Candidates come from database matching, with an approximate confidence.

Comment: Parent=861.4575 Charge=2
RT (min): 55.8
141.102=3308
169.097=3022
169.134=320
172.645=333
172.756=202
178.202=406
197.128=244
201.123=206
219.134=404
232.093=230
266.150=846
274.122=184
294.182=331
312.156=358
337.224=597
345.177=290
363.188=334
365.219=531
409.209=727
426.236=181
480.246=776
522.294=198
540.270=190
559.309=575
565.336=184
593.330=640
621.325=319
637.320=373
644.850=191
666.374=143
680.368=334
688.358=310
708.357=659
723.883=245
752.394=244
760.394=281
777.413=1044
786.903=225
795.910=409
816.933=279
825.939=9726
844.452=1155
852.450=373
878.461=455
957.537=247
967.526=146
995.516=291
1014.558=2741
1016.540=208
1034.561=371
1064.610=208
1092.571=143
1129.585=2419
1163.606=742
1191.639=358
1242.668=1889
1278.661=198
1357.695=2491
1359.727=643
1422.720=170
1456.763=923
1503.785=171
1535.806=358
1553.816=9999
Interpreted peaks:
141.102	a2
169.097	b2
169.134	internal-PV-28
197.128	internal-PV
201.123	y2-18
219.134	y2
232.093	internal-SGS
266.150	b3
294.182	internal-PPV
312.156	internal-PVD
337.224	a4
345.177	y4-18
363.188	y4
365.219	b4
409.209	internal-PPVD
480.246	b5
522.294	internal-PPVDI
540.270	internal-PVDID
559.309	y6
565.336	a6
593.330	b6
637.320	internal-PPVDID
680.368	b13^2
688.358	y7
708.357	b7
723.883	b14^2
752.394	b15^2
777.413	y15^2
786.903	b16-18^2
795.910	b16^2
816.933	y16-18^2
825.939	y16^2
844.452	y8
852.450	prec-18^2
878.461	b9
957.537	y9
1014.558	y10
1034.561	b10
1129.585	y11
1163.606	b11
1242.668	y12
1357.695	y13
1359.727	b13
1456.763	y14
1503.785	b15
1535.806	y15-18
1553.816	y15
Candidates, best first:
1. APPVDIDGIREPVSGSL, almost certain
Modifications: none
Calculated monoisotopic mass: 1720.8996 Da
Bond coverage: 15 of 16
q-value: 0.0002
Protein's organism: Physcomitrium patens
Precursor neutral mass: 1720.900 Da

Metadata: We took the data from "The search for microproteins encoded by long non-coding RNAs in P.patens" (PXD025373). Taxon: Physcomitrium patens. Experimental condition: material: gametophore; extract: endogenous peptides. No protease was used to prepare these peptides. The peptide ions were fragmented by HCD; the mass spectrometer was Q Exactive HF.